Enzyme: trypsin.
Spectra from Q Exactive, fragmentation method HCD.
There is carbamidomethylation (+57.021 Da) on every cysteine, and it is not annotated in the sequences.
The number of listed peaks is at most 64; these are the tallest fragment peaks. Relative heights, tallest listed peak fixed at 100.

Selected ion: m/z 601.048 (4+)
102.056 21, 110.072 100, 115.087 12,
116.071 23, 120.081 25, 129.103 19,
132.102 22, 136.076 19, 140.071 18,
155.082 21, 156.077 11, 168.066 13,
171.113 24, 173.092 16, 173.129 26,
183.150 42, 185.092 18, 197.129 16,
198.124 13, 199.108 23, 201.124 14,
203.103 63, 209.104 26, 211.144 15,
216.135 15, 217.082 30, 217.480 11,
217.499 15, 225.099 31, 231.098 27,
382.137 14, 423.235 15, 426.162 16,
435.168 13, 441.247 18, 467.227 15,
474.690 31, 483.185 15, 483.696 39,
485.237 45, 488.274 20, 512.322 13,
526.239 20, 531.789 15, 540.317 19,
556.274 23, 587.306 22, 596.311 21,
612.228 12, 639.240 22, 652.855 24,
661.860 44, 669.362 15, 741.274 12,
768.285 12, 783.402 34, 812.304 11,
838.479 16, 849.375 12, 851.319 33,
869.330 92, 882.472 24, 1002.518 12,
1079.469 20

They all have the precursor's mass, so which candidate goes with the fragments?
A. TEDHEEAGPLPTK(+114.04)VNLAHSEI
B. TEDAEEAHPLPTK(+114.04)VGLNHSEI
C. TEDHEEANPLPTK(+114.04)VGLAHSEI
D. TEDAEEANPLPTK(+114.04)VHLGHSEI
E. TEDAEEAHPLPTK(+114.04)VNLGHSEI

A
The number of matched b and y ions is 16 for A, 3 for B, 10 for C, 3 for D and 3 for E.

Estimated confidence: high, 99%
Peaks accounted for:
102.056	imm(E)
110.072	imm(H)
132.102	y1
155.082	int. GP
171.113	int. PT-CO
183.150	int. PL-CO
199.108	int. PT
203.103	a2
209.104	int. AH
211.144	int. PL
217.082	int. SE
225.099	int. HS
231.098	b2
382.137	int. EDH
423.235	int. PTK(+114.04)-H2O
426.162	b8-H2O++
435.168	b8++
441.247	int. PTK(+114.04)
467.227	y4-H2O
474.690	b9-H2O++
483.185	b4
483.696	b9++
485.237	y4
540.317	int. PTK(+114.04)V
556.274	y5
612.228	b5
652.855	y11-H2O++
661.860	y11++
669.362	y6
741.274	b6
783.402	y7
812.304	b7
851.319	b8-H2O
869.330	b8
882.472	y8
1079.469	b10